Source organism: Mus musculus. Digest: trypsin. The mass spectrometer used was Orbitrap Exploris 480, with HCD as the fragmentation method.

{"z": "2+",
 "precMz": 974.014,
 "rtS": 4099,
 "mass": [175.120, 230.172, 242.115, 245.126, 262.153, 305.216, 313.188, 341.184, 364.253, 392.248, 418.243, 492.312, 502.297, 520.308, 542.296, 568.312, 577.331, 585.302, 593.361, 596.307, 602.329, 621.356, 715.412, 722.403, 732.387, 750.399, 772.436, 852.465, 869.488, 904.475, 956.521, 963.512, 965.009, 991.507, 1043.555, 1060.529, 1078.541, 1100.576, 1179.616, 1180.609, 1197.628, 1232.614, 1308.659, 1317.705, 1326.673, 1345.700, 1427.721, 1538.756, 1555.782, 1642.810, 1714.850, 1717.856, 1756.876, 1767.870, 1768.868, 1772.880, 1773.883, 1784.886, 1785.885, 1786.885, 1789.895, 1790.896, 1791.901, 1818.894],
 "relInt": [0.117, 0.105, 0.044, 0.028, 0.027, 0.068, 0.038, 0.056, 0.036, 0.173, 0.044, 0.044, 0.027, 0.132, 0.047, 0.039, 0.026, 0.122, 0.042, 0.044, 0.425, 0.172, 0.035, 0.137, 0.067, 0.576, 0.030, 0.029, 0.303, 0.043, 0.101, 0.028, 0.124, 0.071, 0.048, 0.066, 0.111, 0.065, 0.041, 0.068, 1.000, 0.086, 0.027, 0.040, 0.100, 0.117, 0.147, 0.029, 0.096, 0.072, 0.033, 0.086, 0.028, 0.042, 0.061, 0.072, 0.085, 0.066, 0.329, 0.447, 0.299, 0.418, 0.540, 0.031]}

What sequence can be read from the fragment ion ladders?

The precursor at m/z 974.014 with charge 2+ has a neutral mass of 1946.013 Da.

For the y series, read from the C-terminus and start from water plus a proton (19.018):
y1 175.120: +156.102 = R
y2 262.153: +87.033 = S
y 418.243: +156.090 = possibly R, or G + V
y 602.329: +184.086 = possibly P + S
y 715.412: +113.083 = L/I
y 772.436: +57.024 = G
y 869.488: +97.052 = P
y 956.521: +87.033 = S
y 1043.555: +87.034 = S
y 1100.576: +57.021 = G
y 1197.628: +97.052 = P
y 1326.673: +129.045 = E
y 1427.721: +101.048 = T
y 1555.782: +128.061 = Q
The last y ion falls 391.24 short of MH+, which corresponds to S with the terminal +304.21

b ladder (N-terminus first), start = proton (1.007):
b1 392.248: +391.241 = S with the terminal +304.21
b2 520.308: +128.060 = Q
b3 621.356: +101.048 = T
b4 750.399: +129.043 = E
b6 904.475: +154.076 = possibly G + P
b7 991.507: +87.032 = S
b8 1078.541: +87.034 = S
b10 1232.614: +154.073 = possibly G + P
b11 1345.700: +113.086 = L/I

These steps get as far as [+304.2071]-SQTEPGSSPGL<gap 184.086><gap 156.090>SR, leaving the gaps open. Any L could be I.

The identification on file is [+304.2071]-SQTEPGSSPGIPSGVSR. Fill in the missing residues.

184.086 = PS (calculated 184.085)
156.090 = GV (calculated 156.090)
Its calculated mass is 1946.003 Da, and the precursor gives 1946.013.

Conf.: 99%
Fragment assignments: {"y13": 1197.63, "b4": 750.40, "y6": 602.33, "y9": 869.49, "b1": 392.25, "b3": 621.36, "y15": 1427.72, "a4": 722.40, "b2": 520.31, "prec-H2O 2+": 965.01, "y6-NH3": 585.30, "b11": 1345.70, "y1": 175.12, "b8": 1078.54, "y10": 956.52, "y14": 1326.67, "y16": 1555.78, "b10": 1232.61, "b7": 991.51, "y13-NH3": 1180.61, "whole tag": 305.22, "b4-H2O": 732.39, "b8-H2O": 1060.53, "y12": 1100.58, "internal-PSGV": 341.18, "y11": 1043.56, "y4": 418.24, "a2": 492.31, "internal-PGS": 242.12, "b6": 904.48, "a3": 593.36, "y13-H2O": 1179.62, "a11": 1317.71, "a1": 364.25, "y7": 715.41, "y8": 772.44, "y9-NH3": 852.47, "y16-NH3": 1538.76, "y2-NH3": 245.13, "a7": 963.51, "b2-H2O": 502.30, "y14-H2O": 1308.66, "y2": 262.15}